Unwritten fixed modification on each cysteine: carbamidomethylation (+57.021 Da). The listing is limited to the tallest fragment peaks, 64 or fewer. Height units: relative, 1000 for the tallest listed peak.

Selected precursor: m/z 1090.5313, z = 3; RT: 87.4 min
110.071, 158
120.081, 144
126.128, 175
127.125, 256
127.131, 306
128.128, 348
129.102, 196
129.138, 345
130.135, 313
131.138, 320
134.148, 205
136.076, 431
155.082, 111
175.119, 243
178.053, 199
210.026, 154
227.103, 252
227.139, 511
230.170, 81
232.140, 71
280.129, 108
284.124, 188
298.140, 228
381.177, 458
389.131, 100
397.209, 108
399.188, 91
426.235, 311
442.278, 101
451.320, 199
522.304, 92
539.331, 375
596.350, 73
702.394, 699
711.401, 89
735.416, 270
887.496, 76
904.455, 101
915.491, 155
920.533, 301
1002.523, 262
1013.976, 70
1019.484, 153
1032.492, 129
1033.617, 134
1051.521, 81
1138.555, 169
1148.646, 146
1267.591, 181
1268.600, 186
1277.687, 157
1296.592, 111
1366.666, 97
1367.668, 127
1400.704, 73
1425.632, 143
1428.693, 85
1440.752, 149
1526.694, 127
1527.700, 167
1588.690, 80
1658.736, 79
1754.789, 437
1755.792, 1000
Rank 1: [+42.0106]-ATTVTCTRFTDEYQLYEDIGKGAFSVVR
Estimated confidence: 0.90
Mods: acetylation on the N-terminus | Theoretical neutral mass: 3268.5710 Da | Precursor error: +0.3 ppm | Intensity explained: 22% | Cleavages seen: 10 of 27 | Protein's organism: Mus musculus
Interpreted peaks: 120.08 immonium F; 136.08 immonium Y; 175.12 y1; 298.14 b3-H2O; 397.21 b4-H2O; 442.28 y4-H2O; 735.42 y7; 920.53 y9; 1033.62 y10; 1148.65 y11; 1268.60 a11; 1277.69 y12; 1296.59 b11; 1425.63 b12; 1440.75 y13; 1588.69 b13

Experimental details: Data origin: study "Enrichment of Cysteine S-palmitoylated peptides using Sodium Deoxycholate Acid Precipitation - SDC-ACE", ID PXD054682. Species listed for the study: Acyrthosiphon pisum and Mus musculus. Sample conditions: material: tissue membrane protein fraction (pooled TMT mix of six tissues); tmt channels: kidney, heart, brain, liver, brown adipose tissue, white adipose tissue (2 replicates each), tissue mixture; extract: SDC-ACE enriched de-palmitoylated peptides; method: TMTpro labelling, high pH RP fractionation, Orbitrap Exploris 480, HCD; fraction: high pH fraction 02. The enzyme used for digestion was trypsin. The peptide ions were fragmented by HCD.